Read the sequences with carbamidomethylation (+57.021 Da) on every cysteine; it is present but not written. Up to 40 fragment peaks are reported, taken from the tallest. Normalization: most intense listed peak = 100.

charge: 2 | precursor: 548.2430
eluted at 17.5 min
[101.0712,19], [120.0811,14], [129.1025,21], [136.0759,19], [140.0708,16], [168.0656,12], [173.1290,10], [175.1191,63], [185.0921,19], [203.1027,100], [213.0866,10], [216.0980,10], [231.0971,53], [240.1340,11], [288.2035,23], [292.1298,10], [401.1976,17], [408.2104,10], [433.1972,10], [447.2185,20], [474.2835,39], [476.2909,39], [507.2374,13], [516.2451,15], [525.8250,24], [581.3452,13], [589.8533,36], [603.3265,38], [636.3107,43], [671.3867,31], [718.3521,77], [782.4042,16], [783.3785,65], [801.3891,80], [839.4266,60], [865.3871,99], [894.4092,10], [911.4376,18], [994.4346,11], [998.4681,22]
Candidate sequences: {"TEM(ox)DEWIR": "confident"}
Theoretical neutral mass: 1094.4703 Da
Precursor mass error: +1.1 ppm
Backbone bonds with an ion: 7 of 7
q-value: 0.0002
Protein: PTS system glucose-specific EIICB component (VC_2013, Q9KQI5)
Protein positions: 490-497
Protein's organism: Vibrio cholerae
Matched peaks:
[101.0712,19] "n/a", [120.0811,14] "n/a", [129.1025,21] "n/a", [136.0759,19] "n/a", [140.0708,16] "n/a", [168.0656,12] "n/a", [173.1290,10] "n/a", [175.1191,63] "y1", [185.0921,19] "n/a", [203.1027,100] "a2", [213.0866,10] "b2-H2O", [216.0980,10] "n/a", [231.0971,53] "b2", [240.1340,11] "n/a", [288.2035,23] "y2", [292.1298,10] "n/a", [401.1976,17] "y6-CH4SO++", [408.2104,10] "n/a", [433.1972,10] "y6++", [447.2185,20] "n/a", [474.2835,39] "y3", [476.2909,39] "n/a", [507.2374,13] "n/a", [516.2451,15] "precursor-CH4SO++", [525.8250,24] "n/a", [581.3452,13] "n/a", [589.8533,36] "n/a", [603.3265,38] "y4", [636.3107,43] "n/a", [671.3867,31] "n/a", [718.3521,77] "y5", [782.4042,16] "n/a", [783.3785,65] "n/a", [801.3891,80] "y6-CH4SO", [839.4266,60] "n/a", [865.3871,99] "y6", [894.4092,10] "n/a", [911.4376,18] "n/a", [994.4346,11] "y7", [998.4681,22] "n/a"

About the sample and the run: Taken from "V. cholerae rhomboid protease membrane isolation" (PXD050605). Derived from Vibrio cholerae O1 biovar El Tor str. N16961. Conditions of this sample: strain: N16961; material: membrane fraction; fraction: gel band 10. Digestion: trypsin. Recorded on Orbitrap Fusion Lumos.